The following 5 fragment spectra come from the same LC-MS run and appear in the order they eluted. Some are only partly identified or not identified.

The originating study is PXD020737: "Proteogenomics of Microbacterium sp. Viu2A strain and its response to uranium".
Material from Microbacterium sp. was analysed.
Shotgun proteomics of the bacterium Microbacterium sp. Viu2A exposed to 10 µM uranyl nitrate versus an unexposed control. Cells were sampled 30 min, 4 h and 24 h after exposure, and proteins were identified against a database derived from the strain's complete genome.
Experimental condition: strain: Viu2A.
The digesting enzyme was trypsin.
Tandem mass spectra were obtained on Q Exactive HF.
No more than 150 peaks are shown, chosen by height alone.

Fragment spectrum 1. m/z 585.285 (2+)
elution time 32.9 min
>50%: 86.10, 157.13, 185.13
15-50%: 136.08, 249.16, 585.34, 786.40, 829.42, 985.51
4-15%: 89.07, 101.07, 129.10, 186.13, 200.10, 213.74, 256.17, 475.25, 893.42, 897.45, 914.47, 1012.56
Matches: no peptide assigned

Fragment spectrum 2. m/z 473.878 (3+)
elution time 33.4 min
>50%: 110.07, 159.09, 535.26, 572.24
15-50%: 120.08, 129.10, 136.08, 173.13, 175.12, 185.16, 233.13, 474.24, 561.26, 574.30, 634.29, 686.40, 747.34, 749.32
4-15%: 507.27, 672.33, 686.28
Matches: no confident match

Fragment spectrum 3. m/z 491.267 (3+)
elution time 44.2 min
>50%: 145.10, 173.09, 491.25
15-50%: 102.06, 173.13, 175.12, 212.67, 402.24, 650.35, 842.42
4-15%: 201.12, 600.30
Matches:
  TAEELRAEAVGVAR (0.60)
  other (0.40)
Annotation: immonium E 102.06, a2 145.10, b2 173.09, y1 175.12, y4 402.24, y12++ 650.35

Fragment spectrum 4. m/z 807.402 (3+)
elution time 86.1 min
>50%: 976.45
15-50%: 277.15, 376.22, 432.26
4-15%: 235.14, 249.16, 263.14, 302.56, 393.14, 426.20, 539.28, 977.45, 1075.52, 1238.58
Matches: no peptide assigned

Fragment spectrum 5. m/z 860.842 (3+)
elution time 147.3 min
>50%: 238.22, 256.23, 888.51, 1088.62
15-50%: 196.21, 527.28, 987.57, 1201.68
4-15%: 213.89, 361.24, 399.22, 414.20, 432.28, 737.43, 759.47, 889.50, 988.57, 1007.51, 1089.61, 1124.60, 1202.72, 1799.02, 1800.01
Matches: unidentified